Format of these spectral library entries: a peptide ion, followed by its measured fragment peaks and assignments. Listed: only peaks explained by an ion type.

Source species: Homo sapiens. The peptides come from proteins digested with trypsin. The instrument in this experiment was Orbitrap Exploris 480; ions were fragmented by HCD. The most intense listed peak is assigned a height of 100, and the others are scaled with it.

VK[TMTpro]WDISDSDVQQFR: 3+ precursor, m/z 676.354
120.081:16 <Imm-F>
159.091:93 <Imm-W>
175.119:30 <y1>
201.123:19 <internal IS>
203.066:7 <internal SD>
229.118:6 <internal DI>
302.113:36 <internal WD>
305.160:6 <y2-17>
305.214:36 <whole tag>
322.187:10 <y2>
417.245:10 <b4^2>
450.246:10 <y3>
515.351:7 <b2-17>
532.377:80 <b2>
561.276:6 <y4-17>
578.303:17 <y4>
734.415:33 <internal K[TMTpro]WD>
792.398:18 <y6>
833.482:45 <b4>
879.431:53 <y7>
994.457:38 <y8>
1063.482:8 <y9-18>
1081.490:100 <y9>
1194.570:21 <y10>
1309.599:13 <y11>
Est. probability: 99%

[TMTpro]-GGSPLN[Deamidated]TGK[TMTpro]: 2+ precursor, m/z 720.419
305.214:41 <whole tag>
362.235:37 <b1>
419.257:20 <b2>
451.319:27 <y1>
478.294:22 <a3>
506.289:58 <b3>
508.340:39 <y2>
609.388:100 <y3>
688.430:22 <a5>
716.425:47 <b5>
724.415:91 <y4>
831.452:95 <b6>
932.499:19 <b7>
934.552:48 <y6>
Est. probability: 99%

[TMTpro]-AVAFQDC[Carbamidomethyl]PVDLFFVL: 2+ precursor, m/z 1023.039
120.081:48 <Imm-F>
169.133:26 <internal PV-28>
197.128:8 <internal PV>
201.123:6 <internal DL-28>
219.149:14 <internal FV-28>
229.118:6 <internal DL>
244.092:7 <internal QD>
247.144:7 <internal FV>
261.159:5 <internal LF>
267.149:8 <internal FF-28>
276.133:6 <internal FQ>
295.144:9 <internal FF>
312.155:100 <internal PVD>
357.159:4 <internal C[Carbamidomethyl]PV>
376.186:6 <internal DLF>
376.251:18 <b1>
391.160:7 <internal FQD>
425.238:12 <internal PVDL>
472.185:16 <internal DC[Carbamidomethyl]PV>
475.319:27 <b2>
546.356:64 <b3>
693.424:46 <b4>
821.482:34 <b5>
936.509:53 <b6>
1068.546:15 <a7>
1096.540:79 <b7>
1407.687:7 <b10>
1408.690:12 <b10 13C>
Est. probability: 99%